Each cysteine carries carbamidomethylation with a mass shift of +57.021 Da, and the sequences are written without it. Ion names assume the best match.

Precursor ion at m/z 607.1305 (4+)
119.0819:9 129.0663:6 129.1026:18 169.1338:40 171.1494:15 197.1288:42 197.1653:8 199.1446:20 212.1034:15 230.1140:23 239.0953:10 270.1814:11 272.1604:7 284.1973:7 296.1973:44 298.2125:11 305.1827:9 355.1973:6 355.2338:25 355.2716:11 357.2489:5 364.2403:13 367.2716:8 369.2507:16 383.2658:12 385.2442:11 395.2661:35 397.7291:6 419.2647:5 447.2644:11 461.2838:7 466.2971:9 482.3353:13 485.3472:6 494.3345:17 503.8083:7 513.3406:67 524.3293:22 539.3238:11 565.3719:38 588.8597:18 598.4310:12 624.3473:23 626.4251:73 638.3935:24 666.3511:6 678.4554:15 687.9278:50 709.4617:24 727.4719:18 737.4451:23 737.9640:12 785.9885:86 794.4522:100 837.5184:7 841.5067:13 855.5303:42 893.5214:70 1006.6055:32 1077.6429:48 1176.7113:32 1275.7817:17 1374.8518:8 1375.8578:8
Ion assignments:
794.4522: y7+
785.9885: y15++
626.4251: b6+
893.5214: y8+
513.3406: b5+
687.9278: y13++
1077.6429: y10+
296.1973: int(PVV)
855.5303: b8+
197.1288: int(PV)
169.1338: b3-H2O++
565.3719: int(PVVVVA)
395.2661: int(PVVV)
1006.6055: y9+
1176.7113: y11+
355.2338: b7-H2O++
709.4617: b7-H2O+
638.3935: y12++
230.1140: int(TQ)
624.3473: y5+
524.3293: y15+++
199.1446: int(VV)
588.8597: y11++
129.1026: y1-H2O+
727.4719: b7+
1275.7817: y12+
494.3345: int(PVVVV)
369.2507: int(VVVA)
212.1034: int(TQ-H2O)
171.1494: int(VV-CO)
364.2403: b7++
841.5067: y16-NH3++
383.2658: int(VVAI)
598.4310: a6+
539.3238: y10++
298.2125: int(VVV)
355.2716: b3+
270.1814: int(VVA)
447.2644: y8++
385.2442: int(ILSA)
305.1827: y3+
1375.8578: y13+ isotope
1374.8518: y13+
461.2838: y4+
284.1973: int(VAI)
837.5184: b8-H2O+
272.1604: int(LSA)
503.8083: y9++
485.3472: a5+
397.7291: y7++
419.2647: b8-H2O++
Candidate: KILSAITQPVVVVAIVGLYRTGK
Conf.: confident, 99%
Mods: none | Molecular formula: C113H197N29O29 | Precursor neutral mass: 2424.493 Da

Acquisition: Sample organism: Homo sapiens. Fragmentation: HCD.